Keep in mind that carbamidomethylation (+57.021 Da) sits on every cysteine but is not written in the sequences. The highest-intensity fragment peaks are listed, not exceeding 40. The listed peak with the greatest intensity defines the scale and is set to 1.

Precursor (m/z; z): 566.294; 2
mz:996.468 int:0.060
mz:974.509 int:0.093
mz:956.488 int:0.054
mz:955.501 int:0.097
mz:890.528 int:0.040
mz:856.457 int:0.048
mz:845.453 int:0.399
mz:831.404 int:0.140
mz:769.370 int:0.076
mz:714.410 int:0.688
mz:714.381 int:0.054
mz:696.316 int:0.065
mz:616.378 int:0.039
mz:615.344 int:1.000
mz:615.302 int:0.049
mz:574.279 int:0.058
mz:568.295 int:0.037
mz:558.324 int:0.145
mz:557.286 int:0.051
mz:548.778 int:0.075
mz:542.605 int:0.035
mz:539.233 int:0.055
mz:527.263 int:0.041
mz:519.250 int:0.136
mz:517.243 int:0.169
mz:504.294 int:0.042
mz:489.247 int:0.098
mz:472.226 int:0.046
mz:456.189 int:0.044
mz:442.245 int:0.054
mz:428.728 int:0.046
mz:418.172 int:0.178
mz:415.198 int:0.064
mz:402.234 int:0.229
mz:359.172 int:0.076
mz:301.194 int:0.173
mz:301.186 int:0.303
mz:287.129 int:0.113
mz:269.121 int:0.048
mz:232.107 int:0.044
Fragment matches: {"b3-H2O": 269.121, "y3": 301.186, "QMV internal": 359.172, "y4": 402.234, "b4": 418.172, "a5": 489.247, "b5": 517.243, "precursor-H2O^2": 557.286, "y6": 558.324, "y7": 615.344, "y8": 714.410, "b9": 831.404, "y9": 845.453, "y10-H2O": 955.501, "y10-NH3": 956.488}
Best match: GTQMVGGVTPGK
Chance of being right: 0.99
Modified residues: none | Formula: C47H82N14O16S | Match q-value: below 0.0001 | Taxon: Caulobacter vibrioides | Precursor neutral mass: 1130.573 Da | Order taken from the database: G1-Q3, G7-V8, P10-K12

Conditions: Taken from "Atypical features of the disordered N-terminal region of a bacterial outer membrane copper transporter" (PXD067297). Organism of origin: Caulobacter vibrioides NA1000. Sample conditions: strain: NA1000; medium: PYE. The digesting enzyme was trypsin. Spectra from timsTOF Pro.